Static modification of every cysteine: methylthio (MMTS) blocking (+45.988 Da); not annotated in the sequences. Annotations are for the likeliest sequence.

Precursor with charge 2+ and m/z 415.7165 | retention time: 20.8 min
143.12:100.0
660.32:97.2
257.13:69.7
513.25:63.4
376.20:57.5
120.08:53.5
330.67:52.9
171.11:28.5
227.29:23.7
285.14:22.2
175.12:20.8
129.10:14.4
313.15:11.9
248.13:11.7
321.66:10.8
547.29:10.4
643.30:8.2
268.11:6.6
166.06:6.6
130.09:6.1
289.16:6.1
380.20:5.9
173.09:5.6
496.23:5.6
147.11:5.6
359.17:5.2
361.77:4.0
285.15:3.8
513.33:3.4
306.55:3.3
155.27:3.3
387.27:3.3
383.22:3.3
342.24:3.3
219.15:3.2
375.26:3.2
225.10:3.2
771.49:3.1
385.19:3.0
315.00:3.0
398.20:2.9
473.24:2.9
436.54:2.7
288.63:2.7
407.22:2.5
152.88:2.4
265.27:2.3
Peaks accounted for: 175.12 (y1 +R) | 289.16 (y2 +N) | 376.20 (y3 +S) | 513.25 (y4 +H) | 257.13 (y4 2+) | 660.32 (y5 +F) | 330.67 (y5 2+) | 380.20 (y6 2+ +V) | 171.11 (b2 +AV) | 359.17 (y3-NH3) | 496.23 (y4-NH3) | 248.13 (y4-H2O 2+) | 643.30 (y5-NH3) | 321.66 (y5-H2O 2+) | 143.12 (a2) | 225.10 (internal-HS) | 285.14 (internal-FH) | 120.08 (imm(F))
Leading candidate: AVFHSNR
ID confidence: 0.99
Intensity explained: 80%
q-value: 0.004
Observed mass: 829.418 Da
Residues the ladder does not order: none

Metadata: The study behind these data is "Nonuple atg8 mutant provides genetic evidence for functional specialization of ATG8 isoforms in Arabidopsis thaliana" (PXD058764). This one is from Arabidopsis thaliana. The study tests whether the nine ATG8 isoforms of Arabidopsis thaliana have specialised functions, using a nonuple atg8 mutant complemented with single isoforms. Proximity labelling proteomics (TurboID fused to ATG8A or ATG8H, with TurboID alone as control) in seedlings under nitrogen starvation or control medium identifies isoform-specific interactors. Sample conditions: strain: Col-0; material: seedlings, 7-day-old; extract: streptavidin pull-down of biotinylated proteins, on-bead trypsin digest. Protease: trypsin. Spectra were recorded on Orbitrap Exploris 480 using HCD fragmentation.